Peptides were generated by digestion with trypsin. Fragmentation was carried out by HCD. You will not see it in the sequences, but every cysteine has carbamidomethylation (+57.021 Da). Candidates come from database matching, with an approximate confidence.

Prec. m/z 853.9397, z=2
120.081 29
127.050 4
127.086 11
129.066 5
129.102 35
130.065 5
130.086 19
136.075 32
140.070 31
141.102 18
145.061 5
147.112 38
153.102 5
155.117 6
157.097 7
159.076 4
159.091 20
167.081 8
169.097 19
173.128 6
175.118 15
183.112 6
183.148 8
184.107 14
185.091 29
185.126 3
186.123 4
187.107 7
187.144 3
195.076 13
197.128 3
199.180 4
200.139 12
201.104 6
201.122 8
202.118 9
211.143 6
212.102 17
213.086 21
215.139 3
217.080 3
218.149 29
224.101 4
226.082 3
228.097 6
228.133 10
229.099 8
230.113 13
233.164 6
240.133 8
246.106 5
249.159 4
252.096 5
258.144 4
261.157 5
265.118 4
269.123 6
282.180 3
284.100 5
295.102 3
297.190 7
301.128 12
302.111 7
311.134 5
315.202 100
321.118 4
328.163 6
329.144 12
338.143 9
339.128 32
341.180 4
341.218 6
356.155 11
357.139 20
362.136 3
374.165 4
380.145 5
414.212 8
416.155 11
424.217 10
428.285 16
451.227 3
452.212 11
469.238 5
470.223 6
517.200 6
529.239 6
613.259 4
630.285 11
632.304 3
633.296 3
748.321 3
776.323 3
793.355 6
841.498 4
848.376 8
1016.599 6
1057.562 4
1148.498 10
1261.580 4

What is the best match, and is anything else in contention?
QTGSLYTDWNLLPAK
Probability correct: 0.99
Could also be: n/a

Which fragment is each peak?
y1-H2O at 129.102; y1-NH3 at 130.086; imm(Y) at 136.075; y1 at 147.112; imm(W) at 159.091; y2-H2O at 200.139; y2-NH3 at 201.122; a2 at 202.118; b2-H2O at 212.102; b2-NH3 at 213.086; y2 at 218.149; internal-TGS-H2O at 228.097; b2 at 230.113; internal-GSL-H2O at 240.133; internal-TGS at 246.106; internal-GSL at 258.144; b3-H2O at 269.123; internal-LPA at 282.180; y3-H2O at 297.190; y3 at 315.202; internal-NLL at 341.218; b4-H2O at 356.155; b4-NH3 at 357.139; internal-YTD-H2O at 362.136; b4 at 374.165; internal-YTD at 380.145; internal-WNL at 414.212; internal-DWN at 416.155; y4 at 428.285; b5-H2O at 469.238; b5-NH3 at 470.223; internal-TDWN at 517.200; internal-DWNL at 529.239; b6-H2O at 632.304; y7 at 841.498; b8-H2O at 848.376; y9 at 1057.562; b10-H2O at 1148.498; b11-H2O at 1261.580

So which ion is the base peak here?
What appears at m/z 315.202 is y3, namely the last 3 residues (PAK), charge 1+.